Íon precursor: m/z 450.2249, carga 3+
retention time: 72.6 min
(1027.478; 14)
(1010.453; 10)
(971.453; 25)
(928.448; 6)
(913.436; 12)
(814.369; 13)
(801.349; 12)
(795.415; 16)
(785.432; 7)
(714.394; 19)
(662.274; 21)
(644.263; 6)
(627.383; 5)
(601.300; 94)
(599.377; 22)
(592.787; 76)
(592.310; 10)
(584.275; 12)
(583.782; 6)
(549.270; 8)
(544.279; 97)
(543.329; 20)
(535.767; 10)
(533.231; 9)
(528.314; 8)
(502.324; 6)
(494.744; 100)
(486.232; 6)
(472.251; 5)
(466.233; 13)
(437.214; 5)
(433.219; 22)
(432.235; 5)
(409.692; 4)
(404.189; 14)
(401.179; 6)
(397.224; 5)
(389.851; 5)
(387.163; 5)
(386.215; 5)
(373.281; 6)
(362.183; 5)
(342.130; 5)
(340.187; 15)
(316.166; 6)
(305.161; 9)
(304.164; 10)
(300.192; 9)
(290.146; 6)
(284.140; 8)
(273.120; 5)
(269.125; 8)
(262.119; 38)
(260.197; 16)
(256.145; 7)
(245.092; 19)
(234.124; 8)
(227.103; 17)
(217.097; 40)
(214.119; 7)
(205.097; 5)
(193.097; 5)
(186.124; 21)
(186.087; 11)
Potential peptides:
  FNVGLREENDR - 99%
Modifications: none | Formula: C56H89N19O20 | Calculated mass: 1347.6531 Da | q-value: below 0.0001 | Source protein: Histidinol-phosphate aminotransferase (hisC, Q8KD01) | Stretches of unproven order: D10-R11
Ions assigned: y8++ at 494.744; y9++ at 544.279; y10++ at 601.300; y10-NH3++ at 592.787; b2+ at 262.119; y8-NH3+ at 971.453; internal NV-CO at 186.124; y5+ at 662.274; b2-NH3+ at 245.092; y3+ at 404.189; y7++ at 466.233; y6-NH3+ at 801.349; y9-NH3++ at 535.767; y4+ at 533.231; a2+ at 234.124; internal NV at 214.119; y2+ at 290.146; y5-H2O+ at 644.263; b4-NH3+ at 401.179; b8-NH3+ at 928.448; y8-NH3++ at 486.232; y3-NH3+ at 387.163; y2-NH3+ at 273.120; y6++ at 409.692

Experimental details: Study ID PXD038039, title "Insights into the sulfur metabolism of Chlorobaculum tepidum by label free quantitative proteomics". Origin (species): Chlorobaculum tepidum TLS. The sample: material: whole cell lysate; time: 40 hours post incubation. Digest: trypsin. Fragmentation = HCD.